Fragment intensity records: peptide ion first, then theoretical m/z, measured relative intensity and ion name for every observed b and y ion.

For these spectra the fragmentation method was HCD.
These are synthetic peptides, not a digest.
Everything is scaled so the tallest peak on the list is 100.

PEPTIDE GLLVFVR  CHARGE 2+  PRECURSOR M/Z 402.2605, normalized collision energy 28
171.113 31 [b2]; 175.119 12 [y1]
260.666 2 [y4 2+]; 274.187 6 [y2]
284.197 24 [b3]; 317.208 3 [y5 2+]
383.265 2 [b4]; 421.256 88 [y3]
520.324 100 [y4]; 633.408 98 [y5]

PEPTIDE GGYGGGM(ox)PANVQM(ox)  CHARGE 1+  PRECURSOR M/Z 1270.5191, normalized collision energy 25
294.112 10 [y2]; 596.213 14 [b7]
675.313 100 [y6]; 764.303 23 [b9]
878.346 13 [b10]; 977.415 46 [b11]
993.413 11 [y10]; 1105.473 28 [b12]

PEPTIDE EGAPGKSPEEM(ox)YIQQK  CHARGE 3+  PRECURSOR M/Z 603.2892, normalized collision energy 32
147.113 24 [y1]; 187.071 69 [b2]
258.108 19 [b3]; 258.661 2 [y4 2+]
275.171 29 [y2]; 340.192 5 [y5 2+]
355.161 1 [b4]; 403.230 37 [y3]
413.710 6 [y6 2+]; 478.231 3 [y7 2+]
516.314 38 [y4]; 542.753 2 [y8 2+]
591.279 21 [y9 2+]; 634.795 9 [y10 2+]
679.377 57 [y5]; 698.842 9 [y11 2+]
727.353 35 [y12 2+]; 775.880 100 [y13 2+]
811.398 3 [y14 2+]; 826.413 23 [y6]
839.909 5 [y15 2+]; 955.455 15 [y7]
982.448 2 [b10]; 1084.498 7 [y8]
1181.551 27 [y9]; 1268.583 13 [y10]

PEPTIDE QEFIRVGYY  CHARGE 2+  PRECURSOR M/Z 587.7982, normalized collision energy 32
182.081 46 [y1]; 258.108 13 [b2]
329.171 4 [y5 2+]; 345.145 11 [y2]
405.177 3 [b3]; 459.248 1 [y7 2+]
497.261 17 [b8 2+]; 501.234 3 [y4]
657.336 73 [y5]; 674.362 3 [b5]
770.420 39 [y6]; 830.452 5 [b7]
917.488 100 [y7]; 993.515 23 [b8]
1046.531 20 [y8]

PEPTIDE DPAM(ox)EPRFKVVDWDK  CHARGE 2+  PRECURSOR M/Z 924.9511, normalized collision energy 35
147.113 43 [y1]; 213.087 33 [b2]
262.140 84 [y2]; 284.124 39 [b3]
431.159 9 [b4]; 448.219 100 [y3]
544.763 5 [b9 2+]; 560.202 11 [b5]
563.246 53 [y4]; 594.298 5 [b10 2+]
643.832 15 [b11 2+]; 645.354 20 [y10 2+]
662.314 29 [y5]; 701.345 11 [b12 2+]
761.383 8 [y6]; 783.393 7 [y12 2+]
794.385 19 [b13 2+]; 818.911 8 [y13 2+]
851.898 5 [b14 2+]; 867.438 73 [y14 2+]
1036.546 5 [y8]; 1187.588 5 [b10]
1286.656 16 [b11]; 1289.700 17 [y10]
1401.683 5 [b12]

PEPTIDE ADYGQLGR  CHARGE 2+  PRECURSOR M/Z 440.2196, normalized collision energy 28
175.119 4 [y1]; 187.071 21 [b2]
232.140 18 [y2]; 237.145 2 [y4 2+]
345.224 26 [y3]; 347.188 20 [y6 2+]
350.135 2 [b3]; 407.156 2 [b4]
473.283 23 [y4]; 530.305 100 [y5]
535.215 1 [b5]; 693.368 65 [y6]
808.395 15 [y7]

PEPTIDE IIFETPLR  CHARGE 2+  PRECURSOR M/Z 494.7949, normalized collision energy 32
175.119 3 [y1]; 227.175 14 [b2]
385.256 6 [y3]; 486.303 20 [y4]
615.346 17 [y5]; 762.414 100 [y6]
875.499 10 [y7]

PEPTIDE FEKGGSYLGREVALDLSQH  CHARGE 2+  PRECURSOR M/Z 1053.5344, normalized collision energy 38
156.077 100 [y1]; 277.118 4 [b2]
284.135 4 [y2]; 371.167 12 [y3]
462.235 2 [b4]; 484.251 6 [y4]
599.278 3 [y5]; 612.804 1 [b11 2+]
662.338 2 [b12 2+]; 697.857 2 [b13 2+]
769.352 2 [b7]; 783.400 2 [y7]
811.912 4 [b15 2+]; 868.454 1 [b16 2+]
882.436 3 [b8]; 1095.558 4 [b10]
1224.633 6 [y11]; 1337.717 1 [y12]
1622.817 20 [b15]; 1701.855 2 [y16]
1822.933 2 [b17]